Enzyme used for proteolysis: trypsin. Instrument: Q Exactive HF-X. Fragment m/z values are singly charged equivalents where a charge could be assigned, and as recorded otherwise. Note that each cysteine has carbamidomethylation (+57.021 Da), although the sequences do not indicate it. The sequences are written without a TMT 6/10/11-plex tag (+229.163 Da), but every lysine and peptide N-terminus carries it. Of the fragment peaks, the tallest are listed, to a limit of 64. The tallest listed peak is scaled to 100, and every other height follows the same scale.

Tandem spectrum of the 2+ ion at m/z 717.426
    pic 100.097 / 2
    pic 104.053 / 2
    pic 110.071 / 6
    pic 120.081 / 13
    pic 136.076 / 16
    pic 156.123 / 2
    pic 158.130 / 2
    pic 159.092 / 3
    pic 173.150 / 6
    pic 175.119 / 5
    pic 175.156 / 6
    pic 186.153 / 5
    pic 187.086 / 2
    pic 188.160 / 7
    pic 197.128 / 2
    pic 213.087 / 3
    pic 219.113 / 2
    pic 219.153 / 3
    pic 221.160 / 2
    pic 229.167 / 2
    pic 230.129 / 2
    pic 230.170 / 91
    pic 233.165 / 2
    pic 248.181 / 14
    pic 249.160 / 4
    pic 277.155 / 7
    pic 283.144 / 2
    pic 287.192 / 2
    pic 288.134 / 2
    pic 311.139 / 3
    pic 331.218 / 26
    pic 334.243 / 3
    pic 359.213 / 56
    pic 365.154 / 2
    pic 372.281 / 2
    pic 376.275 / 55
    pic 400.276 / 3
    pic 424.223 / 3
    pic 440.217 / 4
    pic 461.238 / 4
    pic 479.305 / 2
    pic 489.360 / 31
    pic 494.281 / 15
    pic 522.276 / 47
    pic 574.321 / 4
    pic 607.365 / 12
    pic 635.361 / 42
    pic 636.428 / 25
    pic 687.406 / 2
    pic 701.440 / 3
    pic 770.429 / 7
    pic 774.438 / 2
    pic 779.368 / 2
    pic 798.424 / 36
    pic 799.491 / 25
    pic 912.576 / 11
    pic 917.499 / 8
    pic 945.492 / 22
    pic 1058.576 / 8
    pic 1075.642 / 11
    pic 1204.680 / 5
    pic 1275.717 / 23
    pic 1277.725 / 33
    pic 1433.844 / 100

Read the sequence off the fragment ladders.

The precursor is at m/z 717.426, its charge is 2+, and its neutral mass is 1432.837 Da.

y ladder (C-terminus first), start = water + proton (19.018):
y1 376.275: +357.257 = K(+229.16)
y2 489.360: +113.085 = L/I
y3 636.428: +147.068 = F
y4 799.491: +163.063 = Y
y5 912.576: +113.085 = L/I
y6 1075.642: +163.066 = Y
From the final y ion to the full peptide (MH+): 358.20 = E with the terminal +229.16

b ladder (N-terminus first), start = proton (1.007):
b1 359.213: +358.206 = E with the terminal +229.16
b2 522.276: +163.063 = Y
b3 635.361: +113.085 = L/I
b4 798.424: +163.063 = Y
b5 945.492: +147.068 = F
b6 1058.576: +113.084 = L/I
Step from the final b ion to the whole peptide (MH+ - H2O): 357.26 = K(+229.16)

The spectrum is assigned to EYLYFLK, calculated mass 1432.837 Da. The steps do not tell L from I, so the letters chosen there are not shown by the ladders.

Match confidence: 99%
Annotated peaks: 1433.84 (p), 230.17 (whole tag), 359.21 (b1), 376.28 (y1), 522.28 (b2), 635.36 (b3), 798.42 (b4), 489.36 (y2), 331.22 (a1), 799.49 (y4), 636.43 (y3), 945.49 (b5), 136.08 (Imm-Y), 494.28 (a2), 120.08 (Imm-F), 607.37 (a3), 912.58 (y5), 1075.64 (y6), 1058.58 (b6), 917.50 (a5), 277.16 (int(YL)), 770.43 (a4), 249.16 (int(YL-CO)), 440.22 (int(YLY)), 311.14 (int(YF)), 424.22 (int(LYF)), 283.14 (int(YF-CO))